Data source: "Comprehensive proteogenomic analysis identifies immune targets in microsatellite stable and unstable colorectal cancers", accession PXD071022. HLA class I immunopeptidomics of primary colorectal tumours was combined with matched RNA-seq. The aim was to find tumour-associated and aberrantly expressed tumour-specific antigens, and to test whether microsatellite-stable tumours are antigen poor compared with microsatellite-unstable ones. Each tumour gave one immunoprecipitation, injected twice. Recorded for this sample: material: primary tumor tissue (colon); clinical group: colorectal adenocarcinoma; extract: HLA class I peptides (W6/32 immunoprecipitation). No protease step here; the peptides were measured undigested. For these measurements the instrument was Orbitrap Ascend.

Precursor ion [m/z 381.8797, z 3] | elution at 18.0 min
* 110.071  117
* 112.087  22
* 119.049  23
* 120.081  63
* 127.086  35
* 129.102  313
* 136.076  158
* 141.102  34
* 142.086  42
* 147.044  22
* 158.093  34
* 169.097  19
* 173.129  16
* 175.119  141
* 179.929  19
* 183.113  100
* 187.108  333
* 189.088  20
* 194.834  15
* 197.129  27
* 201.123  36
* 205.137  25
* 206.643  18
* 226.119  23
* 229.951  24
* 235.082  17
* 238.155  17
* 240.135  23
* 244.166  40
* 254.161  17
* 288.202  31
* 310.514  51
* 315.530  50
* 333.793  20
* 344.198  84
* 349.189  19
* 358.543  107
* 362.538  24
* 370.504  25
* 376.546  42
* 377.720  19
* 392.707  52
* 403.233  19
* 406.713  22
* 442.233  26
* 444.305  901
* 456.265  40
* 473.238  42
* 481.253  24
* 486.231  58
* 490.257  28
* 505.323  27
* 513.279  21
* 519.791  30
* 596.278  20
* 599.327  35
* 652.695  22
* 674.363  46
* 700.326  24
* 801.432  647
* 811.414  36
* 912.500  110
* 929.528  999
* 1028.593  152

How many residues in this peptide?
The peptide is 10 residues long.

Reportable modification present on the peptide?
No modification to report.

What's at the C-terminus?
Arginine [R].

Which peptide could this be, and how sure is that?
DVKNAGDLRR
Match confidence: 0.99
Next best: n/a

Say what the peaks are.
112.087: immonium R-17
158.093: y1-17
175.119: y1
187.108: a2
310.514: y8(3+)
344.198: y6(2+)
392.707: y7-17(2+)
444.305: y3
456.265: y8-18(2+)
599.327: y5-17
700.326: b7
801.432: y7
912.500: y8-17
929.528: y8
1028.593: y9